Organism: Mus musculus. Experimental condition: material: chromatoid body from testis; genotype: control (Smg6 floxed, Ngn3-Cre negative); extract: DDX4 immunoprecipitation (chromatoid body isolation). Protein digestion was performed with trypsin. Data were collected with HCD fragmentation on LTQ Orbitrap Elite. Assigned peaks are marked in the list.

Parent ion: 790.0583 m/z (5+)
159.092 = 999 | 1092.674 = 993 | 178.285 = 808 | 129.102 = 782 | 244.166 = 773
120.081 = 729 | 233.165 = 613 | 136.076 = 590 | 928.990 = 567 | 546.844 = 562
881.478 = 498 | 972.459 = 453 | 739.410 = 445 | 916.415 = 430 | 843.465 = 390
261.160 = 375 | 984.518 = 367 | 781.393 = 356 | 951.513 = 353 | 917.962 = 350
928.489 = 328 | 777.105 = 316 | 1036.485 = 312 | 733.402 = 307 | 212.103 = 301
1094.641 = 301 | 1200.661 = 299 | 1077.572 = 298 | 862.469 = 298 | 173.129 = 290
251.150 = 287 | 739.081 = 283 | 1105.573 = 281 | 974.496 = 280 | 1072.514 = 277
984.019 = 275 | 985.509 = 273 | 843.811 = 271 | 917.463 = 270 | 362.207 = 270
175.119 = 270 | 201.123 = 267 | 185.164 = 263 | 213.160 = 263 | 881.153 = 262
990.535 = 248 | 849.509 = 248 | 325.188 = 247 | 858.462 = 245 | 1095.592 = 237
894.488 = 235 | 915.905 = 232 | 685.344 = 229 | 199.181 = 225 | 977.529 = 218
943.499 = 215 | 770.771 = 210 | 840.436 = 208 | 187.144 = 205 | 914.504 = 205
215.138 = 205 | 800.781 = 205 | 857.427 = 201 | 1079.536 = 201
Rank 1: no reliable match
Neutral mass: 3945.255 Da